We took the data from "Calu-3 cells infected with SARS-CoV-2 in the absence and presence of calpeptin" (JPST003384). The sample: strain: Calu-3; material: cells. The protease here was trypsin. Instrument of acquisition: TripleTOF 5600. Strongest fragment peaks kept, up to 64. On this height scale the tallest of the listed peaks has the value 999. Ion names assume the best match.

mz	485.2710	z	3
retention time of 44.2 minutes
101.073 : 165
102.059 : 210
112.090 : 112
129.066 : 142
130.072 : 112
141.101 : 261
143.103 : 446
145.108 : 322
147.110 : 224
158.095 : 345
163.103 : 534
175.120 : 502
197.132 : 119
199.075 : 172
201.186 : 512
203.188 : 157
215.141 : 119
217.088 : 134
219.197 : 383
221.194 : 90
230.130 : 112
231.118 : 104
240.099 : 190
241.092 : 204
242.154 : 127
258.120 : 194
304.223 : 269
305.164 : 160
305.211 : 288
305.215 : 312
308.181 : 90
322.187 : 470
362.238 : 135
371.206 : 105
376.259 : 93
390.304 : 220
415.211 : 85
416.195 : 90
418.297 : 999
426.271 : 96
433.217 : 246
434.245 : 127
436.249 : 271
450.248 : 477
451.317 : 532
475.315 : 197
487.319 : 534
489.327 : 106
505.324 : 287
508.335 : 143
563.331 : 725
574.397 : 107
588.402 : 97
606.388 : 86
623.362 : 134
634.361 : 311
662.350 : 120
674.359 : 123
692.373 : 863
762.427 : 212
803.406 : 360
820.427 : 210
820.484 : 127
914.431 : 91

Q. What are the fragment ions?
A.
- y(1) +R, 175.12
- y(2) +F, 322.19
- y(3) +Q, 450.25
- y(4) +L, 563.33
- y(5) +E, 692.37
- y(6) +Q, 820.43
- b(1) +[iTRAQ8plex]-L, 418.30
- b(2) +S, 505.32
- b(3) +E, 634.36
- b(4) +Q, 762.43
- y(1)-NH3, 158.10
- y(2)-NH3, 305.16
- y(3)-NH3, 433.22
- y(5)-H2O, 674.36
- y(6)-NH3, 803.41
- b(2)-H2O, 487.32
- a(1), 390.30
- a(3), 606.39
- cleaved tag, 305.21

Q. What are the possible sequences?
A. [iTRAQ8plex]-LSEQELQFR
Match confidence: 99%
Not ruled out: none

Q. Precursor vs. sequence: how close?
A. +2.2 ppm, based on a calculated m/z of 485.2699.